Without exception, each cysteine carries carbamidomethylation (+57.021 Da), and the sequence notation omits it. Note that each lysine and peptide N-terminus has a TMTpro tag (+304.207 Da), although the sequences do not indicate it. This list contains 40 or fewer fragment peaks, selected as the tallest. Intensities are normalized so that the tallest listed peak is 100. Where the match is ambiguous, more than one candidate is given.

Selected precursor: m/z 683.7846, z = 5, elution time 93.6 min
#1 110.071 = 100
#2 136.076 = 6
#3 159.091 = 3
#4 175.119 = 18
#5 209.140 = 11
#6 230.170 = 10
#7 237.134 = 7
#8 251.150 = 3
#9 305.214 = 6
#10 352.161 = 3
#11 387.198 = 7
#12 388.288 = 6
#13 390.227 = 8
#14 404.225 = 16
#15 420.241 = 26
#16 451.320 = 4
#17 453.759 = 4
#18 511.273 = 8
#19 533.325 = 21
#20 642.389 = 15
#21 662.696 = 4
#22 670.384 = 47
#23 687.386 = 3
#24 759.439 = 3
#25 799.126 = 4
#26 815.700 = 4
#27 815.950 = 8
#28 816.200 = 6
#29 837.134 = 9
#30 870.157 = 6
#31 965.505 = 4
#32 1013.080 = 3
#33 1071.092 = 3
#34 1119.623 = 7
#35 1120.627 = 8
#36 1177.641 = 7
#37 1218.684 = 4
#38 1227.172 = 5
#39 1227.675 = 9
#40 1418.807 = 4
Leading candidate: DLHHVDVDKTEVSLVWNKPDR (confident, 99%)
Modifications: only the fixed ones | Chemical formula: C134[13C]21H247N35[15N]6O44 | Precursor error: -0.3 ppm | Share of listed intensity explained: 78% | Bonds covered: 12 of 20 | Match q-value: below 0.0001
Identified fragments:
175.119	y1
387.198	y3
1119.623	y6
1218.684	y7
1418.807	y9
759.439	y10^2
837.134	y16^3
870.157	y17^3
420.241	b1
533.325	b2
670.384	b3
404.225	b4^2
453.759	b5^2
511.273	b6^2
642.389	a3
209.140	int HV-28
237.134	int HV
251.150	int LH
352.161	int HVD
110.071	H immonium
159.091	W immonium
305.214	whole tag
1120.627	y6 M+1

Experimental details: Sample species: Homo sapiens. Proteins were proteolysed with trypsin. Run on Orbitrap Exploris 480, fragmented with HCD.